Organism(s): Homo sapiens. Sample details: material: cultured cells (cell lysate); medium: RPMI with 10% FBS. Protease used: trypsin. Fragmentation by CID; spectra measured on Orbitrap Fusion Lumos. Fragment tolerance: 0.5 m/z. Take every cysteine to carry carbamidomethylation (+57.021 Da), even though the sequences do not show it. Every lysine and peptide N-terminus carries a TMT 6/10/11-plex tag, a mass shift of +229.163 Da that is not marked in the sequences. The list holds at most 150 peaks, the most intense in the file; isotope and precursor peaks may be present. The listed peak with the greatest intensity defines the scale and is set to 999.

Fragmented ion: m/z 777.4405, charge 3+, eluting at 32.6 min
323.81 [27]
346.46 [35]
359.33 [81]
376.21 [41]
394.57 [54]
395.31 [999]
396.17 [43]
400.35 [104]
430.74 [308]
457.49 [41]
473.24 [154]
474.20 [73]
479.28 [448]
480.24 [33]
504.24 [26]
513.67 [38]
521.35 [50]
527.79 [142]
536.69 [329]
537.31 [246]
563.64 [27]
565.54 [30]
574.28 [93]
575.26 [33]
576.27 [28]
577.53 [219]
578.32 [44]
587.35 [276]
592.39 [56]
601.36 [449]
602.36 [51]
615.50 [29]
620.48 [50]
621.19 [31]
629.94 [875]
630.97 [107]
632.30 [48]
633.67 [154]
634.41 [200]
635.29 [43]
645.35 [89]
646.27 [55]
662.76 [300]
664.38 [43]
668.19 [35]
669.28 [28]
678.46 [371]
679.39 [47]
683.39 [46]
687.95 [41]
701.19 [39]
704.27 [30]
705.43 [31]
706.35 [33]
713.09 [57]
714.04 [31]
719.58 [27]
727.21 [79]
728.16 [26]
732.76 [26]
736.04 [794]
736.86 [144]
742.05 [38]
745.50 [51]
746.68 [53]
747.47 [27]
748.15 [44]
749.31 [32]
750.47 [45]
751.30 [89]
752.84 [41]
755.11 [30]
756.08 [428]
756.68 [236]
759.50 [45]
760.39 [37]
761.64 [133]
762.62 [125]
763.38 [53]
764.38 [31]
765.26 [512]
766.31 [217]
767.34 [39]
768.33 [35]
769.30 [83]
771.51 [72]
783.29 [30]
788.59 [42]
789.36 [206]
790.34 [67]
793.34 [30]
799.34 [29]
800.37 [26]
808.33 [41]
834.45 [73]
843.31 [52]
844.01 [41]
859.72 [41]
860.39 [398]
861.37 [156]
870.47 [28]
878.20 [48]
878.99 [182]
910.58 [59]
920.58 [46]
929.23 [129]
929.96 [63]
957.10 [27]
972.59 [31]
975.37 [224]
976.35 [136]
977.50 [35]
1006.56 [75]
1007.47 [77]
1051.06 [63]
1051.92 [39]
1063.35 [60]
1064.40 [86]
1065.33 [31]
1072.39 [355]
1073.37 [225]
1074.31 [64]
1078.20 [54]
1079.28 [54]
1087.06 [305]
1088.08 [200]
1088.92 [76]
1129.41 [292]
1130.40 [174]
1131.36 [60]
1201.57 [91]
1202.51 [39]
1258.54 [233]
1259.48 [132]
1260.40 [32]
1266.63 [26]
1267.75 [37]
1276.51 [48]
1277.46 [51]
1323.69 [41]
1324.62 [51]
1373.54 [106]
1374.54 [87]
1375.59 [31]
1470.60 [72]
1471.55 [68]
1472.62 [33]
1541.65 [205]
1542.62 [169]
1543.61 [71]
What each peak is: 395.31 -> b3^2; 430.74 -> b4^2; 479.28 -> b5^2; 527.79 -> b6^2 or y10-18^2; 536.69 -> y10^2; 601.36 -> b7^2; 629.94 -> b8^2; 668.19 -> y6; 678.46 -> b9^2; 736.04 -> y14^2; 765.26 -> y7; 766.31 -> y7 isotope; 783.29 -> b11^2; 789.36 -> b3; 790.34 -> b3 isotope; 843.31 -> b4-17; 860.39 -> b4; 861.37 -> b4 isotope; 975.37 -> y9; 976.35 -> y9 isotope; 1072.39 -> y10; 1073.37 -> y10 isotope; 1129.41 -> y11; 1130.40 -> y11 isotope; 1201.57 -> b7; 1202.51 -> b7 isotope; 1258.54 -> b8; 1259.48 -> b8 isotope; 1276.51 -> y12; 1373.54 -> y13; 1374.54 -> y13 isotope; 1470.60 -> y14; 1471.55 -> y14 isotope; 1541.65 -> y15; 1542.62 -> y15 isotope
Sequence: SKDAPPFGPPIPSGTTFR
Match confidence: 0.99
Next best: none close
Chemical formula: C102[13C]8H170N24[15N]2O29 | Calculated mass: 2329.2836 Da | Error: +6.9 ppm | From protein: Signal-induced proliferation-associated 1-like protein 3 (SIPA1L3, O60292) | Observed mass: 2329.300 Da | Order not shown by the fragments: S1-D3, P10-I11, S13-R18